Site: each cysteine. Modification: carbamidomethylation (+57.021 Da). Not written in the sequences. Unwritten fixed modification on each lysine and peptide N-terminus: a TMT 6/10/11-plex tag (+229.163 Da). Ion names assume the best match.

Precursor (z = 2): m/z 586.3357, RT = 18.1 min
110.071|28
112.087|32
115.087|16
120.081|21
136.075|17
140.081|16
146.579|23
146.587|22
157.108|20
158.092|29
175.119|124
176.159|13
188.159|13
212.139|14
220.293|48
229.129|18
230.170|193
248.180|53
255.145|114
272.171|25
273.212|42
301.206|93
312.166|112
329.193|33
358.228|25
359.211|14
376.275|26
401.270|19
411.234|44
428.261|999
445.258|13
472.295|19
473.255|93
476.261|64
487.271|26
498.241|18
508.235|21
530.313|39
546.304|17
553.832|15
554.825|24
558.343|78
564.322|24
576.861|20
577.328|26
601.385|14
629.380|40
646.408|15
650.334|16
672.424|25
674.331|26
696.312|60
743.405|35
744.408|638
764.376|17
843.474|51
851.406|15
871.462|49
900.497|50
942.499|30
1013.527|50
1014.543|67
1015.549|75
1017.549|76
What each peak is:
y4 428.261
b6 744.408
cleaved tag 230.170
y1 175.119
y2-NH3 255.145
y3-NH3 312.166
b1 301.206
b7 843.474
b8 900.497
y9 871.462
y4-NH3 411.234
a1 273.212
b5 629.380
b4 530.313
y7 743.405
y3 329.193
Imm-R-NH3 112.087
y1-NH3 158.092
precursor-H2O^2 577.328
b2 358.228
y2 272.171
y1-H2O 157.108
a3 401.270
a5 601.385
Candidate: AGATVDVGPR 0.99
Modified residues: only the fixed ones | Formula: C47[13C]4H87N14[15N]O16 | Calculated mass: 1170.6560 Da | Precursor error: +0.7 ppm | Intensity explained: 70% | Cleavages seen: 9 of 9 | Source protein: Aminodeoxychorismate/anthranilate synthase component II (DQK91_05020, A0A6P1ZJX3) | Protein positions: 90-99 | Observed mass: 1170.657 Da | Specificity: one end was not made by the enzyme | Order taken from the database: none

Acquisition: The sample originates from Oceanidesulfovibrio marinus. Cleaved with trypsin. Instrument: Q Exactive Plus (fragmentation by HCD).